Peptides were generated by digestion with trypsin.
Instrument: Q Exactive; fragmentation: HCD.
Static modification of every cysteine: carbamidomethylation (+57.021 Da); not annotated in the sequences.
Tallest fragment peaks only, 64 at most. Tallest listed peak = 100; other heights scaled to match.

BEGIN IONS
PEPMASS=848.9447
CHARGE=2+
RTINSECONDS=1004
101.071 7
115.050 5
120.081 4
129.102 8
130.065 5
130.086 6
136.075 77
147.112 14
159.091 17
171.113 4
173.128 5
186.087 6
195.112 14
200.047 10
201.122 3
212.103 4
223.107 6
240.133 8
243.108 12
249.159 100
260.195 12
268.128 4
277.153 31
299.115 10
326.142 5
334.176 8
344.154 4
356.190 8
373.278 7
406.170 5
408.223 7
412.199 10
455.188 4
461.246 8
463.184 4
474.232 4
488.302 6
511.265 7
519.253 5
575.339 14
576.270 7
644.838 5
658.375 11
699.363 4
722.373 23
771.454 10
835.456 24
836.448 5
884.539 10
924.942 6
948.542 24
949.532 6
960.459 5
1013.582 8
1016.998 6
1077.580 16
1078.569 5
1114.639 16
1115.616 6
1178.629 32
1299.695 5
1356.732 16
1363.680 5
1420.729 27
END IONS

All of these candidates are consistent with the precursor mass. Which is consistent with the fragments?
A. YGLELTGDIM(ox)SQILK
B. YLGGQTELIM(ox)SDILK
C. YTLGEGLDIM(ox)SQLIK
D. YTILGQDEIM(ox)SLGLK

B. Matches (b and y ions) = 4 for A, 14 for B, 3 for C and 3 for D.

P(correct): 99%
Marked peaks: 147.11 = y1 | 260.20 = y2 | 373.28 = y3 | 488.30 = y4 | 575.34 = y5 | 722.37 = y6 | 835.46 = y7 | 948.54 = y8 | 1077.58 = y9 | 1178.63 = y10 | 1420.73 = y13 | 277.15 = b2 | 334.18 = b3 | 519.25 = b5 | 129.10 = y1-H2O | 130.09 = y1-NH3 | 658.38 = y6-CH4SO | 771.45 = y7-CH4SO | 884.54 = y8-CH4SO | 1013.58 = y9-CH4SO | 644.84 = y11-H2O^2 | 1356.73 = y13-CH4SO | 249.16 = a2 | 115.05 = internal GG | 171.11 = internal LG | 186.09 = internal GQ | 243.11 = internal GGQ | 344.15 = internal GGQT | 356.19 = internal LGGQ | 463.18 = internal IM(ox)SD | 101.07 = Q immonium | 136.08 = Y immonium